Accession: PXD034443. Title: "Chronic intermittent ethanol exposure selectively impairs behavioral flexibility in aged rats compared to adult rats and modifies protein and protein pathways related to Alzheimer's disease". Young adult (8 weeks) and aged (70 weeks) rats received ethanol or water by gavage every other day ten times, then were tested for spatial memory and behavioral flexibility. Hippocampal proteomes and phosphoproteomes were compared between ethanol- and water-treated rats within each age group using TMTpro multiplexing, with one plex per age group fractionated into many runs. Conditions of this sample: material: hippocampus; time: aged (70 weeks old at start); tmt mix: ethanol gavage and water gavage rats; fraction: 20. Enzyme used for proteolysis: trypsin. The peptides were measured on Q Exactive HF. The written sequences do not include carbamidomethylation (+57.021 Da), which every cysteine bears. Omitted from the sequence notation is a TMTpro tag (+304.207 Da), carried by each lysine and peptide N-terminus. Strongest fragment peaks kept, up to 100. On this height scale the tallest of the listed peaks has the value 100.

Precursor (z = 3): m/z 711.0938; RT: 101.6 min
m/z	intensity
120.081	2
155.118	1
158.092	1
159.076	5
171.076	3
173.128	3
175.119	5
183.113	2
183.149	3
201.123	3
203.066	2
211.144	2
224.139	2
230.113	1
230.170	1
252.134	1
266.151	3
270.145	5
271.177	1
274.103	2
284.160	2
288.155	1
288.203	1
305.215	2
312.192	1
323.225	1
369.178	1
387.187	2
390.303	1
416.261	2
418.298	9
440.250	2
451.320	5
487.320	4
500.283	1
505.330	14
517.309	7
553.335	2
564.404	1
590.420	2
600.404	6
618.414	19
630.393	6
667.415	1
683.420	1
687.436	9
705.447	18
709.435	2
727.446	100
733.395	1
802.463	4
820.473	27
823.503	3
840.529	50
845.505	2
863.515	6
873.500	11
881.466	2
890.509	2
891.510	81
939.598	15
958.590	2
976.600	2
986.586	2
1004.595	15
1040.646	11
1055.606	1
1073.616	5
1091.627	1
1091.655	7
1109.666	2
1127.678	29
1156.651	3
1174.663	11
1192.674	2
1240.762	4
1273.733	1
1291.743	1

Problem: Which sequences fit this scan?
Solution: LSLSN(+0.98)AISTVLPLTQLR
Match confidence: 0.99

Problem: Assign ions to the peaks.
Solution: 158.092 is y1-NH3+, 173.128 is int SL-CO, 175.119 is y1+, 183.113 is int SL-H2O, 183.149 is int LP-CO, 201.123 is int SL, 203.066 is int SN(+0.98), 211.144 is int LP, 230.113 is int TQ, 270.145 is int SLS-H2O, 271.177 is y2-NH3+, 274.103 is int SN(+0.98)A, 288.155 is int SLS, 288.203 is y2+, 305.215 is cleaved tag, 312.192 is int PLT, 387.187 is int LSN(+0.98)A, 390.303 is a1+, 416.261 is y3+, 418.298 is b1+, 440.250 is int PLTQ, 487.320 is b2-H2O+, 500.283 is y4-NH3+, 505.330 is b2+, 517.309 is y4+, 553.335 is int PLTQL, 590.420 is a3+, 600.404 is b3-H2O+, 618.414 is b3+, 630.393 is y5+, 687.436 is b4-H2O+, 705.447 is b4+, 709.435 is y6-H2O+, 727.446 is y6+, 802.463 is b5-H2O+, 820.473 is b5+, 823.503 is y7-NH3+, 840.529 is y7+, 863.515 is a6+, 873.500 is b6-H2O+, 891.510 is b6+, 939.598 is y8+, 976.600 is a7+, 986.586 is b7-H2O+, 1004.595 is b7+, 1040.646 is y9+, 1073.616 is b8-H2O+, 1091.627 is b8+, 1109.666 is y10-H2O+, 1127.678 is y10+, 1174.663 is b9-H2O+, 1192.674 is b9+, 1240.762 is y11+, 1273.733 is b10-H2O+, 1291.743 is b10+

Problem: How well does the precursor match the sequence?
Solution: Using the theoretical m/z of 711.0934, one obtains an error of +0.5 ppm.

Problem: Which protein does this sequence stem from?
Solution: Cytoplasmic dynein 1 heavy chain 1 (Dync1h1, P38650), residues 4573 to 4589.

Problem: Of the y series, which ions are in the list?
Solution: y1, y2, y3, y4, y5, y6, y7, y8, y9, y10 and y11.

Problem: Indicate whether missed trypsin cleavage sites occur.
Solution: Zero missed sites.